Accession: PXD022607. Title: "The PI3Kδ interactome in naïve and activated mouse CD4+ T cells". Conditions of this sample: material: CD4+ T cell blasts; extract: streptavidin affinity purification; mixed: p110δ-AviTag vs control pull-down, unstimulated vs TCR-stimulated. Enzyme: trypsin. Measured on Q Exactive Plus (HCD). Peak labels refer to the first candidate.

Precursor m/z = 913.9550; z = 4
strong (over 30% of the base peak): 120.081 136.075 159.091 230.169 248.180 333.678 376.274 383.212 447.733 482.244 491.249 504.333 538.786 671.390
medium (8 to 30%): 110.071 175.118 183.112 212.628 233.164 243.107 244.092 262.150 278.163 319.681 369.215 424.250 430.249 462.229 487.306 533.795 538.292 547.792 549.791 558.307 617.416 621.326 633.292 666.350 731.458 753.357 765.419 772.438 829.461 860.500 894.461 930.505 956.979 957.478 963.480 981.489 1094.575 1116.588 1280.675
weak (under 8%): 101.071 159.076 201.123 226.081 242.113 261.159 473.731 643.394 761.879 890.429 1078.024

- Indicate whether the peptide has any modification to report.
  Yes. To be listed: a TMT 6/10/11-plex tag on the N-terminus, carbamidomethylation on H1, oxidation on M14, carbamidomethylation on C20 and a TMT 6/10/11-plex tag on K26.

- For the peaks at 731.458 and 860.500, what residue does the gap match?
  Observed difference: 129.042. Matching residue: glutamate (E). Residue mass: 129.043.

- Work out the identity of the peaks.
  imm. Q: 101.07
imm. H: 110.07
imm. F: 120.08
imm. Y: 136.08
SA internal: 159.08
SI-H2O internal: 183.11
SI internal: 201.12
b1^2+: 212.63
EN-H2O internal: 226.08
cleaved tag: 230.17
IF-CO internal: 233.16
NQ internal: 243.11
EN internal: 244.09
IF internal: 261.16
b3^2+: 333.68
y1: 376.27
b4^2+: 383.21
b1: 424.25
b5^2+: 447.73
b6-H2O^2+: 482.24
b6^2+: 491.25
y2: 504.33
b2: 538.29
b7-H2O^2+: 538.79
b7^2+: 547.79
y7-H2O^2+: 558.31
y3: 617.42
b8^2+: 621.33
b3: 666.35
y4: 731.46
b4: 765.42
y5: 860.50
b5: 894.46
y22^3+: 963.48
b6: 981.49
b7: 1094.58
y7-NH3: 1116.59
y8: 1280.68

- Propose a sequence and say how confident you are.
  [+229.1629]-H[+57.0215]NQVESIFLSAIDM[+15.9949]YGHQFC[+57.0215]IENLQK[+229.1629]
Confidence: high

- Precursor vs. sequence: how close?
  Expected m/z 913.9628; deviation -8.5 ppm.

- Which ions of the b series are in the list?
  b1, b2, b3, b4, b5, b6, b7 and b8.

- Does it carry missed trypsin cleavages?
  Zero missed sites.